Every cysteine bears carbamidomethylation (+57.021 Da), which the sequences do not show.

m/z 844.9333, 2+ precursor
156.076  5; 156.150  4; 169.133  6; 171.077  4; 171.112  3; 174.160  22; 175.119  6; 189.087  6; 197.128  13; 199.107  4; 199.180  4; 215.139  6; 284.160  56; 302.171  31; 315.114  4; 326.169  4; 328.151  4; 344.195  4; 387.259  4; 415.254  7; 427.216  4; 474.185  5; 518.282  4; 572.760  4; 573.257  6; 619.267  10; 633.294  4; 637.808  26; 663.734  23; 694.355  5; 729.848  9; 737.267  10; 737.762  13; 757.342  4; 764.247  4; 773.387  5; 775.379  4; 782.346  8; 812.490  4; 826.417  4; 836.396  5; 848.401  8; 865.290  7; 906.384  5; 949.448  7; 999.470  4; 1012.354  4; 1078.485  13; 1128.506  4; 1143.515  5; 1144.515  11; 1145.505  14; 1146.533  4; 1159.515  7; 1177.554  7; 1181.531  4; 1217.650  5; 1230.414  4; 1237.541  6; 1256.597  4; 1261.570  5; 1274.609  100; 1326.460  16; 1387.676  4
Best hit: TSLLPVETSQDLEEK
Conf.: 99%
Competing matches: nothing close
Modified residues: none
Formula: C72H121N17O29
Calculated monoisotopic mass: 1687.8516 Da
Matched intensity: 52%
Bond coverage: 8 of 14
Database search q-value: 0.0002
Protein's organism: Cricetulus griseus
Stretches of unproven order: T1-S2, S9-D11, L12-K15
Annotation:
156.076  5 none; 156.150  4 none; 169.133  6 internal-PV-CO; 171.077  4 b2-H2O; 171.112  3 none; 174.160  22 none; 175.119  6 none; 189.087  6 b2; 197.128  13 internal-PV; 199.107  4 none; 199.180  4 none; 215.139  6 none; 284.160  56 b3-H2O; 302.171  31 b3; 315.114  4 none; 326.169  4 internal-PVE; 328.151  4 none; 344.195  4 none; 387.259  4 a4; 415.254  7 b4; 427.216  4 internal-PVET; 474.185  5 none; 518.282  4 y4; 572.760  4 none; 573.257  6 none; 619.267  10 none; 633.294  4 none; 637.808  26 y11++; 663.734  23 none; 694.355  5 y12++; 729.848  9 none; 737.267  10 none; 737.762  13 none; 757.342  4 none; 764.247  4 none; 773.387  5 none; 775.379  4 none; 782.346  8 none; 812.490  4 none; 826.417  4 none; 836.396  5 none; 848.401  8 y7; 865.290  7 none; 906.384  5 none; 949.448  7 y8; 999.470  4 none; 1012.354  4 none; 1078.485  13 y9; 1128.506  4 none; 1143.515  5 none; 1144.515  11 none; 1145.505  14 none; 1146.533  4 none; 1159.515  7 none; 1177.554  7 y10; 1181.531  4 none; 1217.650  5 none; 1230.414  4 none; 1237.541  6 none; 1256.597  4 y11-H2O; 1261.570  5 none; 1274.609  100 y11; 1326.460  16 none; 1387.676  4 y12

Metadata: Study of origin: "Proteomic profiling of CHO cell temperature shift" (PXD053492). Organism: Cricetulus griseus. Recorded for this sample: strain: CHO-K1 (monoclonal antibody producing); material: cells; medium: SFM-II; treatment: temperature shift to 31 °C. Digestion: trypsin. Acquisition: HCD on Orbitrap Eclipse.